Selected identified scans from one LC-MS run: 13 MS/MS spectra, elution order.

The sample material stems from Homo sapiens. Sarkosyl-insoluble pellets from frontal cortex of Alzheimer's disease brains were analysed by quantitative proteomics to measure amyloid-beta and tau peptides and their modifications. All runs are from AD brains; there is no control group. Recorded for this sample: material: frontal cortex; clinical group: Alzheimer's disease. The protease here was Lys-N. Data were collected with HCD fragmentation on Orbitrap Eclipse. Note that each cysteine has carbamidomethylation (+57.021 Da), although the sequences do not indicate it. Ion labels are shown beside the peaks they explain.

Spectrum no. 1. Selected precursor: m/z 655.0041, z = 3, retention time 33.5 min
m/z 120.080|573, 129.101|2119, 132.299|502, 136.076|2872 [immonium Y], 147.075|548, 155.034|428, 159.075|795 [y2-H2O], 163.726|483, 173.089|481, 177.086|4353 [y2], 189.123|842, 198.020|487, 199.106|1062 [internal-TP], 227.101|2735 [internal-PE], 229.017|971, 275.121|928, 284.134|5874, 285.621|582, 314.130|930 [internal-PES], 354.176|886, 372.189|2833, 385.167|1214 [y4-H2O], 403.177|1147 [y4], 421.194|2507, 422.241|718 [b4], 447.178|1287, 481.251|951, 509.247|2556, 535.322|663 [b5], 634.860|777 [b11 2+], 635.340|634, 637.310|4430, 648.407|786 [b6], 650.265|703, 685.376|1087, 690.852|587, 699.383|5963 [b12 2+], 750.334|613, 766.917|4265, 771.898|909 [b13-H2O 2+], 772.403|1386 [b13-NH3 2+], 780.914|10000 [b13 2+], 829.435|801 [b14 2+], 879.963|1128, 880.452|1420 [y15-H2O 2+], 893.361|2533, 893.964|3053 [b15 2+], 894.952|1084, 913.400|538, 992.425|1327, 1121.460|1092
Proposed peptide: KGHVLLHRTPEEYPESA
Match probability: 0.90
Modified residues: none
Intensity explained: 48%
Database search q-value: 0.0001
Protein match: N(G),N(G)-dimethylarginine dimethylaminohydrolase 1 (DDAH1, O94760)

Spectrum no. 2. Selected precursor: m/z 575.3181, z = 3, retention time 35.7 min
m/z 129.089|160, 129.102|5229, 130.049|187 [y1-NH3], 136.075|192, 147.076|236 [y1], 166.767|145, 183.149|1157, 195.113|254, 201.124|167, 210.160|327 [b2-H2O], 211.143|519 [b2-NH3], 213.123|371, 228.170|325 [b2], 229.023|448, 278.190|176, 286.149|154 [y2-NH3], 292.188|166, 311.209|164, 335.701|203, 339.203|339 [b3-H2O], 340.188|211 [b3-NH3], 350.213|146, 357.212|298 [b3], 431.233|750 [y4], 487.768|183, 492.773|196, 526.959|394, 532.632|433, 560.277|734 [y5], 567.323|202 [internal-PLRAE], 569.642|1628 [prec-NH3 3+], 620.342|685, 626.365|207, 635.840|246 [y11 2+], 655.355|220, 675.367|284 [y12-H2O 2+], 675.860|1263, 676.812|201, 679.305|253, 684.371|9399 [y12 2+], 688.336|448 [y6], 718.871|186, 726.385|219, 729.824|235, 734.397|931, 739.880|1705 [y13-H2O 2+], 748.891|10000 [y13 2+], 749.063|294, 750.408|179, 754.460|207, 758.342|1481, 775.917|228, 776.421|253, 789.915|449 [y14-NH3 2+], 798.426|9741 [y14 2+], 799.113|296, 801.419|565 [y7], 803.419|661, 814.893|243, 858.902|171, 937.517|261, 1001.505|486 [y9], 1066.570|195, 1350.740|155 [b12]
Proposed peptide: KVEPLRAELQEGARQ
Match probability: 0.99
Modified residues: none
Intensity explained: 67%
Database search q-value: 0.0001
Protein match: Apolipoprotein A-I (APOA1, P02647)

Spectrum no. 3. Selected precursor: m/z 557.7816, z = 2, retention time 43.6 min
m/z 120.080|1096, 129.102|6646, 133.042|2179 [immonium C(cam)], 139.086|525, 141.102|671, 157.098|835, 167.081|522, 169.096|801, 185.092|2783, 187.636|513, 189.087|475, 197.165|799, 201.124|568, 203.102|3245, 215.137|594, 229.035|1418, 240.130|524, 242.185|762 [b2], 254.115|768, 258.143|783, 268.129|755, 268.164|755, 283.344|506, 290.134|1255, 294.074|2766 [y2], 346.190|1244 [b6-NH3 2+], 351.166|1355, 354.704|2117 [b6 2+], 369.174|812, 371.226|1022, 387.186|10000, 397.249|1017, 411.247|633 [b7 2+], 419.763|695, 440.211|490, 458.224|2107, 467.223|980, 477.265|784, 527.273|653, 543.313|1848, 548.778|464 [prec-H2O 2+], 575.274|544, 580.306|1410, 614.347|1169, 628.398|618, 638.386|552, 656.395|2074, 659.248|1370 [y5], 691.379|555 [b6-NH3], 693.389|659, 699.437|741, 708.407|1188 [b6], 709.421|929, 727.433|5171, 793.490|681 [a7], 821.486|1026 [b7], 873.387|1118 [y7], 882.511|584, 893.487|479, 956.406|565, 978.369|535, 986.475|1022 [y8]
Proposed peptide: KLTLHDLCD
Match probability: 0.99
Modified residues: only the fixed ones
Intensity explained: 21%
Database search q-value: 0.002
Protein match: Isoform 3 of Tropomyosin alpha-3 chain (TPM3, P06753-3)

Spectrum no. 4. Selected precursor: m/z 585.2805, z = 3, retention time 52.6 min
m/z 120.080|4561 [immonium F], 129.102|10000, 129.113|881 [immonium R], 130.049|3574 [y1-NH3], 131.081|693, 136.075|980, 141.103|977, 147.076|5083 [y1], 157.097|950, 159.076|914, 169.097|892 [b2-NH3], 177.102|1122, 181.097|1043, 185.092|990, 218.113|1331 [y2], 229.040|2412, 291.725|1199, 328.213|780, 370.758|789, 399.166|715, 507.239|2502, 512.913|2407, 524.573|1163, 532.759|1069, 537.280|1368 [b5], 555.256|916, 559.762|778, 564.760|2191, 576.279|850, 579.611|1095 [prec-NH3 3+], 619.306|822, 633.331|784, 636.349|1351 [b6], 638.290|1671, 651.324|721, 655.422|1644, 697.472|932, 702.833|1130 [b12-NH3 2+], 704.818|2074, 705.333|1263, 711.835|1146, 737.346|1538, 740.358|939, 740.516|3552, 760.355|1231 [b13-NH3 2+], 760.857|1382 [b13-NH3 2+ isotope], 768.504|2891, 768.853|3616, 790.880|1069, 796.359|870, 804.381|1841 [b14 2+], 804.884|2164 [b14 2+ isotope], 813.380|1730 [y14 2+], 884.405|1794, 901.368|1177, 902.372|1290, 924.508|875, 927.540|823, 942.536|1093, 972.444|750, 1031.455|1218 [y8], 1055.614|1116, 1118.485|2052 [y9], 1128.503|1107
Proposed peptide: KGFGFVSFERHEDAQ
Match probability: 0.90
Modified residues: none
Intensity explained: 32%
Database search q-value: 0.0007

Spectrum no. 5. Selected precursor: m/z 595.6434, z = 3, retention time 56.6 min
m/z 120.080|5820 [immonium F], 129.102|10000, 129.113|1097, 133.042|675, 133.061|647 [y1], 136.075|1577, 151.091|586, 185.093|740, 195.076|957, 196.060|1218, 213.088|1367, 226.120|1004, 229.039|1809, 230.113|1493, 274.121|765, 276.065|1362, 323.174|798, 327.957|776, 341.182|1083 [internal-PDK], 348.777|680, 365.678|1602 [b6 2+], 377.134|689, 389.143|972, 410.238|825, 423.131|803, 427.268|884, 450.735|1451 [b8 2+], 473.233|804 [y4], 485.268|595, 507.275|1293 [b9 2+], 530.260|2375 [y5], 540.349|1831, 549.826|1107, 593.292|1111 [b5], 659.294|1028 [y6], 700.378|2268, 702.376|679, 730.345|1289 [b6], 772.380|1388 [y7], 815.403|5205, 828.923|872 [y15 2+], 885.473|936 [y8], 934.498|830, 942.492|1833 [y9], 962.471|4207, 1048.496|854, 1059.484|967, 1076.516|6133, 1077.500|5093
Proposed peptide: KTSEFHLGLIEGPDKN
Match probability: 0.99
Modified residues: none
Intensity explained: 28%
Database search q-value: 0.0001
Protein match: Isoform 3 of Microtubule-associated protein 4 (MAP4, P27816-3)

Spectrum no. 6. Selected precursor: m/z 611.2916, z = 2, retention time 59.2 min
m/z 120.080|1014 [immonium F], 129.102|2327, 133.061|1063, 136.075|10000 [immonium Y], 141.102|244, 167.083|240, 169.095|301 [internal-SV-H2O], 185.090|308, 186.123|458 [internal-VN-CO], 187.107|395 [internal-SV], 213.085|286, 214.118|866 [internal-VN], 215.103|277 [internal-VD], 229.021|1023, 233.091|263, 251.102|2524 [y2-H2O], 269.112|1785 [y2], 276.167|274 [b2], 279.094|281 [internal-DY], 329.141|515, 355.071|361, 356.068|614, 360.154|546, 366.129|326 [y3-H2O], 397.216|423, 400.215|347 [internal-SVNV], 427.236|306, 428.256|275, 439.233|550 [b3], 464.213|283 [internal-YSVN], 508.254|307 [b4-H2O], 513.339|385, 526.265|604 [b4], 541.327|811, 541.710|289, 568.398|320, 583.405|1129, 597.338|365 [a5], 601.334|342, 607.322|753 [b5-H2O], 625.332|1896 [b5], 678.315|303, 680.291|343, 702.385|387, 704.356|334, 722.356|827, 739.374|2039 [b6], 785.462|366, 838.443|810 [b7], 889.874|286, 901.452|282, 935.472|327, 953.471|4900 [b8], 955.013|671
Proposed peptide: KFYSVNVDYS
Match probability: 0.99
Modified residues: none
Intensity explained: 66%
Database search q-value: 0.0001
Protein match: Cytochrome c oxidase subunit NDUFA4 (NDUFA4, O00483)

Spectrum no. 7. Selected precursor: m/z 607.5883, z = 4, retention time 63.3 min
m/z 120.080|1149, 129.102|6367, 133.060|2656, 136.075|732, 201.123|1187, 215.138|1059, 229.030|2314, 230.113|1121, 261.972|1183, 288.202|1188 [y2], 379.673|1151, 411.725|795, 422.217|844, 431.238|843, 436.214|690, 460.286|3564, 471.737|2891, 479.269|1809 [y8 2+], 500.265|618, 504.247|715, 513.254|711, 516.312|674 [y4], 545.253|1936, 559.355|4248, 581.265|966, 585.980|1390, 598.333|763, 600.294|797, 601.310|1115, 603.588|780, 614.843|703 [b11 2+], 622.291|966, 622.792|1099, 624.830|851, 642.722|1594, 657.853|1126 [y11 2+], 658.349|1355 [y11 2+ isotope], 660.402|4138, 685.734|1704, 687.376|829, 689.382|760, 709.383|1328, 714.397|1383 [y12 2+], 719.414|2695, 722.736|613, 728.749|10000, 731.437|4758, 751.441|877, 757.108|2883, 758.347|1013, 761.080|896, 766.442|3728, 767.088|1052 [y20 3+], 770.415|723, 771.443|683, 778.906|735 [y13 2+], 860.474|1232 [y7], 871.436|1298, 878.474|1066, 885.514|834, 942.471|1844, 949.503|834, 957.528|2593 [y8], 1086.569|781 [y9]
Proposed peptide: KTLTGKEIEIDIEPTDKVERI
Match probability: 0.90
Modified residues: none
Intensity explained: 14%
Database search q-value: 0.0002
Protein match: Ubiquitin-like protein NEDD8 (NEDD8, Q15843)

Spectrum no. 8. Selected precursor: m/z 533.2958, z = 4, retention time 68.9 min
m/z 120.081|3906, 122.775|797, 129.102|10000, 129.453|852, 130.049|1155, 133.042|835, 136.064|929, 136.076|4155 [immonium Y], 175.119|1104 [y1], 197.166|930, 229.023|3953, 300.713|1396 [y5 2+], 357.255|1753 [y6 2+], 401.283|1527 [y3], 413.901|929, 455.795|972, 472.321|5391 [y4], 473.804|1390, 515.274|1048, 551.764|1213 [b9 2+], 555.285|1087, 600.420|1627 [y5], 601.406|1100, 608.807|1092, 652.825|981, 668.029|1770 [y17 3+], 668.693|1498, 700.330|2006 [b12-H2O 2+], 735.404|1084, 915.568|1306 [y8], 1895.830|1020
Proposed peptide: KHRDYETATLSDIKALIR
Match probability: 0.90
Modified residues: none
Intensity explained: 40%
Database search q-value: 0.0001
Protein match: Alpha-actinin-4 (ACTN4, O43707)

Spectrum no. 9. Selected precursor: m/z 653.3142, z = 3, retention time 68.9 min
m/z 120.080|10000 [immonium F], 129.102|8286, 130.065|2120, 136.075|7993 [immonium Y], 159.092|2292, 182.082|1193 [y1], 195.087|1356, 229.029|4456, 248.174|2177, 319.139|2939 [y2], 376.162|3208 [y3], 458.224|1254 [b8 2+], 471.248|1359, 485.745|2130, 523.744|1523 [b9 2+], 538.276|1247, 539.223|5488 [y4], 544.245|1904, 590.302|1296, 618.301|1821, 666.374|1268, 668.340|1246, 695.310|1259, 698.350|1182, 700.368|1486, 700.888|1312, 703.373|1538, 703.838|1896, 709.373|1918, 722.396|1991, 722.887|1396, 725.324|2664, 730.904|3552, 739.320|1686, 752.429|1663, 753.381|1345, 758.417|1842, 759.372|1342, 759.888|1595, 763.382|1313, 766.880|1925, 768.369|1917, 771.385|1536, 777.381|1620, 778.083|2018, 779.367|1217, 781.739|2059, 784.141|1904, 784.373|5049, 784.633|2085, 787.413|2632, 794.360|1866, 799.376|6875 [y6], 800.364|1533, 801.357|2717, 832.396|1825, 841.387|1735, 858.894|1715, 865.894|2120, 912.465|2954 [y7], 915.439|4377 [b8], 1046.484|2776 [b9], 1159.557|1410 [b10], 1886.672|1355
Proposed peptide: KTKPSDEEMLFIYGHY
Match probability: 0.90
Modified residues: none
Intensity explained: 34%
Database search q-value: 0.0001
Protein match: Acyl-CoA-binding protein (DBI, P07108)

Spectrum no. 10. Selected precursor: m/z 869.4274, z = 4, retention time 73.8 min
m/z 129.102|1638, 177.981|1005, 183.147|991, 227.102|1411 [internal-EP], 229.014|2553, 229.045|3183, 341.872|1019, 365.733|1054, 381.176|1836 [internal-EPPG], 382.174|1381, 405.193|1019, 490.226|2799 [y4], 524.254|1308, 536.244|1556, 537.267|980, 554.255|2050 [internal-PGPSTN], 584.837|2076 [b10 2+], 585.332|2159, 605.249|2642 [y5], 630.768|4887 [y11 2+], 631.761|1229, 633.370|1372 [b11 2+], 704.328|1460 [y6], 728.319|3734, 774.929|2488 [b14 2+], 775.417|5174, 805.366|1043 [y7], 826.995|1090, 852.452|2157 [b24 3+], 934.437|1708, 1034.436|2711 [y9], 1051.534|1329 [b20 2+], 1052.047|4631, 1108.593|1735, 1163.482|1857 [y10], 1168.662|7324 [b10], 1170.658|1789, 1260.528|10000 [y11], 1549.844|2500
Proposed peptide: KVNRLLDSLEPPGEPGPSTNIPENDTVDGREE
Match probability: 0.90
Modified residues: none
Intensity explained: 53%
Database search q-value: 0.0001
Protein match: Protein TFG (TFG, Q92734)

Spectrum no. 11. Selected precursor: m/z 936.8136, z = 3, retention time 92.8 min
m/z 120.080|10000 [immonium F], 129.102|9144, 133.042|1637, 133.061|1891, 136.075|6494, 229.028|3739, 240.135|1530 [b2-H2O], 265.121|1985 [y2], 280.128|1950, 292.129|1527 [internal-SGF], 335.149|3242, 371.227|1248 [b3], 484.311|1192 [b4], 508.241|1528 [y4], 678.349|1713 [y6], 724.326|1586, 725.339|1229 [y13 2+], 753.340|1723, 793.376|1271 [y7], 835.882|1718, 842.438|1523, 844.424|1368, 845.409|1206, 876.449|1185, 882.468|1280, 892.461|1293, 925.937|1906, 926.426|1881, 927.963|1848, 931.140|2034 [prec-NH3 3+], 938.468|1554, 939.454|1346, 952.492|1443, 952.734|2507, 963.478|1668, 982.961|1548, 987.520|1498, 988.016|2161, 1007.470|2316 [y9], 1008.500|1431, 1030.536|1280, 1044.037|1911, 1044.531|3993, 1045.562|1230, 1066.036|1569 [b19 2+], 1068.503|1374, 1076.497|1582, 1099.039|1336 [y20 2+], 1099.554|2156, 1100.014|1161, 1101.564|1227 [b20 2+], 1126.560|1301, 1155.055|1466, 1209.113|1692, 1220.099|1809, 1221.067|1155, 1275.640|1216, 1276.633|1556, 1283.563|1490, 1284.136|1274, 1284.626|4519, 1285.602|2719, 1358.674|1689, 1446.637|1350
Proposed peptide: KELLQTELSGFLDAQKDVDAVDKVM(+15.99)
Match probability: 0.90
Modified residues: oxidation on M25
Intensity explained: 24%
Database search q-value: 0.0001
Protein match: Protein S100-A1 (S100A1, P23297)

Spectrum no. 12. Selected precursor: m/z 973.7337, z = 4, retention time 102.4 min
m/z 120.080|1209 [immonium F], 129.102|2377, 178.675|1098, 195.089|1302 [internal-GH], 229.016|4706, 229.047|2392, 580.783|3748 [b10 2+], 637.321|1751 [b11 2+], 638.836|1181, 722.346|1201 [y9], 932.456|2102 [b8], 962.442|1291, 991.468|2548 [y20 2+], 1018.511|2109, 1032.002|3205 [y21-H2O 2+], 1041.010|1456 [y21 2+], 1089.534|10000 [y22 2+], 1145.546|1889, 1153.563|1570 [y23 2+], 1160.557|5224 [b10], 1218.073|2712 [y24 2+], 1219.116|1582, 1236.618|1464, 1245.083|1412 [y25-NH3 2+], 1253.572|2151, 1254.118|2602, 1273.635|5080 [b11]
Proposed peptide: KEVNENFAIDLIAEQPVSEVETRVIACDGGGGALGHP
Match probability: 0.90
Modified residues: only the fixed ones
Intensity explained: 64%
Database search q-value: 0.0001
Protein match: NADH dehydrogenase [ubiquinone] iron-sulfur protein 6, mitochondrial (NDUFS6, O75380)

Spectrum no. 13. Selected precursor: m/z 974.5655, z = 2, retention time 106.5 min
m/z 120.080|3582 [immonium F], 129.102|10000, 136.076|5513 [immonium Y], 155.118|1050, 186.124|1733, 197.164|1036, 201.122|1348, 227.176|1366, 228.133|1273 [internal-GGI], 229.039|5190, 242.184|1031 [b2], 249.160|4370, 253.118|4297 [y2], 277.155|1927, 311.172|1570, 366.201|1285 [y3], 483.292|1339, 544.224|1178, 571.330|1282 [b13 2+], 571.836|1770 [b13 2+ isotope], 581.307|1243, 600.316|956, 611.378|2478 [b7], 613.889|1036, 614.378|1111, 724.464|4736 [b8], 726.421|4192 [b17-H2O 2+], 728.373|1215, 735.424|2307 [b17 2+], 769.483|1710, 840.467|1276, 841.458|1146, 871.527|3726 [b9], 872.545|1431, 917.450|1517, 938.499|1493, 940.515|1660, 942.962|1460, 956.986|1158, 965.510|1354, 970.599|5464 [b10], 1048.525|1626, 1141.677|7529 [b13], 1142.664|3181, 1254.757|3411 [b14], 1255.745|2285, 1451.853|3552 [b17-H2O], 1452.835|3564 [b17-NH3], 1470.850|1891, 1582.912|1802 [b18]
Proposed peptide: KIAGAGLLFVGGGIGGTILYA
Match probability: 0.99
Modified residues: none
Intensity explained: 51%
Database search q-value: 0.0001
Protein match: MICOS complex subunit MIC60 (IMMT, Q16891)